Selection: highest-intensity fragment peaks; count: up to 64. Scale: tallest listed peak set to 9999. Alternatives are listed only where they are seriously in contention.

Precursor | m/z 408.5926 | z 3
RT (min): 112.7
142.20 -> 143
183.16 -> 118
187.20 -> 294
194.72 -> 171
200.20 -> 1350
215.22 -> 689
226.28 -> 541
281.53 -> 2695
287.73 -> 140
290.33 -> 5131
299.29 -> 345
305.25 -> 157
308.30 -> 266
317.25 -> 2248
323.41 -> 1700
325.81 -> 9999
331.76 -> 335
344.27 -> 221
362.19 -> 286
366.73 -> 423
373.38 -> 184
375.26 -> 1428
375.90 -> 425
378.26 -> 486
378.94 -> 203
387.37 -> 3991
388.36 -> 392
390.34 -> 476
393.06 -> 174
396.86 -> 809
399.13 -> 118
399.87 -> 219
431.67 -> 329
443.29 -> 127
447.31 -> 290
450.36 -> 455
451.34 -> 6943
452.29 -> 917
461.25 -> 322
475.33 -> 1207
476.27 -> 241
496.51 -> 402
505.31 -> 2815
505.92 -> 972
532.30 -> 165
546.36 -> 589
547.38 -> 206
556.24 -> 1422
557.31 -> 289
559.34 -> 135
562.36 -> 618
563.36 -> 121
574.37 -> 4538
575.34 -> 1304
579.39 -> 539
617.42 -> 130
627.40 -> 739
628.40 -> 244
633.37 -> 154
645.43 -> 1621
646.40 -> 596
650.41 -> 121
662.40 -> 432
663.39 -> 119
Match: LTFLVAQK[+304.2071]
Confidence in the match: 0.99
Theoretical neutral mass: 1222.7610 Da | Precursor mass error: -4.1 ppm | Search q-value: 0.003 | Protein match: Acetyl-CoA carboxylase 1 (ACACA, Q13085) | Measured neutral mass: 1222.756 Da | Residues whose order the peaks leave open: L1-T2
Peak annotations:
* 187.20 = a_2
* 215.22 = b_2
* 290.33 = y_2^2
* 323.41 = b_6^2
* 325.81 = y_3^2
* 344.27 = b_3-18
* 362.19 = b_3
* 375.26 = y_4^2
* 387.37 = b_7^2
* 451.34 = y_1
* 452.29 = y_1 M+1
* 475.33 = b_4
* 476.27 = b_4 M+1
* 505.31 = y_6^2
* 562.36 = y_2-17
* 563.36 = y_2-17 M+1
* 574.37 = b_5
* 575.34 = b_5 M+1
* 579.39 = y_2
* 627.40 = b_6-18
* 628.40 = b_6-18 M+1
* 645.43 = b_6
* 646.40 = b_6 M+1

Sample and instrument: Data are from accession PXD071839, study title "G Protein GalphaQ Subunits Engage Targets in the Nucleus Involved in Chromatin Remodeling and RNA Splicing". Sample species: Homo sapiens. Experimental condition: strain: HEK293A; material: cells; extract: streptavidin pulldown of biotinylated proteins; multiplexed conditions: Galphaq(Q209L)-TurboID, Galphaq(wild type)-TurboID, TurboID-CaaX control. Proteolysis: trypsin. MS2 spectra: CID, acquired on Orbitrap Fusion. Low-resolution MS/MS; allow 0.5 m/z on fragment masses.